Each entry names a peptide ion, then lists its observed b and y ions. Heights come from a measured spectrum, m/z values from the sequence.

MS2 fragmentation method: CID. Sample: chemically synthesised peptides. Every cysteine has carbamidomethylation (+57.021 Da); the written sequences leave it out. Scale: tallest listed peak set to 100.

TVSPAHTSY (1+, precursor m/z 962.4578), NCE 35
507.220 | 22 <y4>
578.257 | 5 <y5>
593.304 | 27 <b6>
675.310 | 100 <y6>
694.352 | 46 <b7>
762.342 | 60 <y7>
781.384 | 34 <b8>

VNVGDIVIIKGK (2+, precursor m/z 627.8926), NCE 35
204.134 | 9 <y2>
214.119 | 28 <b2>
313.187 | 10 <b3>
332.229 | 17 <y3>
370.208 | 2 <b4>
385.779 | 4 <y7 2+>
443.292 | 1 <y8 2+>
445.313 | 21 <y4>
471.803 | 4 <y9 2+>
485.235 | 11 <b5>
521.337 | 58 <y10 2+>
526.329 | 2 <b10 2+>
554.840 | 3 <b11 2+>
558.397 | 29 <y5>
578.358 | 44 <y11 2+>
598.320 | 12 <b6>
657.466 | 38 <y6>
697.388 | 8 <b7>
770.550 | 35 <y7>
810.472 | 10 <b8>
885.577 | 18 <y8>
923.556 | 10 <b9>
942.598 | 100 <y9>
1041.667 | 48 <y10>
1051.651 | 3 <b10>
1108.672 | 4 <b11>
1155.710 | 3 <y11>

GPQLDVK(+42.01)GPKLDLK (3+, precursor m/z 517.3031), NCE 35
155.081 | 2 <b2>
260.197 | 39 <y2>
283.140 | 5 <b3>
385.742 | 7 <y7 2+>
396.224 | 7 <b4>
470.795 | 5 <y8 2+>
511.251 | 12 <b5>
577.843 | 34 <y10 2+>
610.320 | 2 <b6>
634.385 | 78 <y11 2+>
645.856 | 100 <b12 2+>
698.414 | 35 <y12 2+>
702.398 | 2 <b13 2+>
770.477 | 1 <y7>
780.425 | 8 <b7>